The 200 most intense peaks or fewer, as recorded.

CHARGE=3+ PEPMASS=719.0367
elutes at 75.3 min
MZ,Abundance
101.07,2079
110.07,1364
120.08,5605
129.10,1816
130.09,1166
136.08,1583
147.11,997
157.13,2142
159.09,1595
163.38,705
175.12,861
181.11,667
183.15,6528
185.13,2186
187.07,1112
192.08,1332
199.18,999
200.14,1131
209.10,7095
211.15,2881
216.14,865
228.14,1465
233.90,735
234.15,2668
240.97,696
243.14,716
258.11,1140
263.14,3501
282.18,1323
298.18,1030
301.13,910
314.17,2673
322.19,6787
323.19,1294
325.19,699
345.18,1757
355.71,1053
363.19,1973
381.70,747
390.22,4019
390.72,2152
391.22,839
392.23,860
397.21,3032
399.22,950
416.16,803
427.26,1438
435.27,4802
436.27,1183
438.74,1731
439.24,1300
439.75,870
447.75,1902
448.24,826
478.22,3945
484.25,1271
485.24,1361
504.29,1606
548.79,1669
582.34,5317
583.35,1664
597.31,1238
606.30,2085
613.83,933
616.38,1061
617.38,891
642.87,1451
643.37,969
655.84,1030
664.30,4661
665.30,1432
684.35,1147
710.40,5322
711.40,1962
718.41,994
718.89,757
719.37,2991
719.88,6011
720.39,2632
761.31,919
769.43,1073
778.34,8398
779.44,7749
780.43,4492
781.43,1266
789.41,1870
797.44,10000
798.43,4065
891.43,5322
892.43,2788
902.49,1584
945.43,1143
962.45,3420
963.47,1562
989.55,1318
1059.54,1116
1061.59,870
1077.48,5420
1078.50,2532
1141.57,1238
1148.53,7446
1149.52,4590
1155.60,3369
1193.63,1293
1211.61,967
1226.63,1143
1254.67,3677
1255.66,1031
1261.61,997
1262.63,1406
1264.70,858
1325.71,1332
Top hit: AHILFQSPIADALNWDESK (confident)
Chemical formula: C98H147N25O30; Theoretical neutral mass: 2154.0746 Da; Backbone bonds with an ion: 17 of 18; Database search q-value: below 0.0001; Protein match: Leucine--tRNA ligase, mitochondrial (NAM2, P11325); Protein's organism: Saccharomyces cerevisiae; Measured neutral mass: 2154.088 Da; Order taken from the database: A1-H2
Peak identities: 101.07 Q immonium, 110.07 H immonium, 120.08 F immonium, 129.10 y_1-H2O, 130.09 y_1-NH3, 147.11 y_1, 157.13 int IA-CO, 159.09 W immonium, 181.11 a_2, 183.15 int PI-CO, 185.13 int IA, 187.07 int AD, 200.14 int LN-CO, 209.10 b_2, 211.15 int PI, 216.14 y_2-H2O, 228.14 int LN, 234.15 y_2, 258.11 int ADA, 282.18 int PIA, 298.18 int SPI, 301.13 int NW, 322.19 b_3, 323.19 b_3 13C, 345.18 y_3-H2O, 355.71 b_6^2, 363.19 y_3, 390.22 b_7-H2O^2, 390.72 b_7-H2O^2 13C, 391.22 b_7-H2O^2 13C2, 397.21 int PIAD, 399.22 b_7^2, 416.16 int NWD, 435.27 b_4, 436.27 b_4 13C, 438.74 b_8-H2O^2, 439.24 b_8-H2O^2 13C, 439.75 b_8-H2O^2 13C2, 447.75 b_8^2, 478.22 y_4, 504.29 b_9^2, 582.34 b_5, 583.35 b_5 13C, 597.31 b_11^2, 664.30 y_5, 665.30 y_5 13C, 710.40 b_6, 761.31 y_6-NH3, 778.34 y_6, 797.44 b_7, 798.43 b_7 13C, 891.43 y_7, 892.43 y_7 13C, 945.43 y_8-NH3, 962.45 y_8, 989.55 b_9-H2O, 1061.59 b_10-NH3, 1077.48 y_9, 1078.50 y_9 13C, 1148.53 y_10, 1149.52 y_10 13C, 1193.63 b_11, 1261.61 y_11

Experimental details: The sample derives from Saccharomyces cerevisiae. The sample: material: mitochondria; genotype: fmp40 deletion; method: Orbitrap Exploris 480, DDA positive mode. Digestion of the proteins employed trypsin. Precursor fragmentation: HCD.